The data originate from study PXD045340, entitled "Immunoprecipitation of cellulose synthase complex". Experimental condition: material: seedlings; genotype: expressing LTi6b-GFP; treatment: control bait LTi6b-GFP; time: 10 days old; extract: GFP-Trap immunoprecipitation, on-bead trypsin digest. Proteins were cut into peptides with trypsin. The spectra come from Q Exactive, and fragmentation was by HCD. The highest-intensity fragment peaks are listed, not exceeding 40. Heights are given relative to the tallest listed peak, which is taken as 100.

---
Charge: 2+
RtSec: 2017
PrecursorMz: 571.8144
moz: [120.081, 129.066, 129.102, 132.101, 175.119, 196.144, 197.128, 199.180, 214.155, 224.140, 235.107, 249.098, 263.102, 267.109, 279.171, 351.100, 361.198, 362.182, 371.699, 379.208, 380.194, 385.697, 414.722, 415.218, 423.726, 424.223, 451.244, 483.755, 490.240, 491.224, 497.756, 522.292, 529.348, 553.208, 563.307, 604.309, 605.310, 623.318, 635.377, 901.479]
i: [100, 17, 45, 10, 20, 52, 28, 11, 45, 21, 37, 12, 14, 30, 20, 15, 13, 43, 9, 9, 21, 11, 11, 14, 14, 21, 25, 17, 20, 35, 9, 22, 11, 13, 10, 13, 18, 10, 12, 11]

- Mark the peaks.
  132.101	y1+ +L
279.171	y2+ +F
522.292	y4+ +KD
635.377	y5+ +I
901.479	y7+ +HE
451.244	y7++
379.208	b3+ +QIH
224.140	b2-H2O+
361.198	b3-H2O+
362.182	b3-NH3+
490.240	b4-H2O+
491.224	b4-NH3+
604.309	b5-NH3+
423.726	b7-H2O++
424.223	b7-NH3++
497.756	b8-NH3++
214.155	a2+
563.307	precursor-NH3++
235.107	DF-CO internal
249.098	HE-H2O internal
263.102	DF internal
267.109	HE internal
380.194	IHE internal
120.081	F immonium

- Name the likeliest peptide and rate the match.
  #1 QIHEIKDFL (prob. 0.99)

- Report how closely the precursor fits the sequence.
  The m/z calculates to 571.8139, so the error is +1.0 ppm.

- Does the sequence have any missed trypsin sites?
  1; cleavage was missed after K6.

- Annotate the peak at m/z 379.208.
  The ion b3+ gives the peak at m/z 379.208; it corresponds to the first 3 residues (QIH), charge 1+.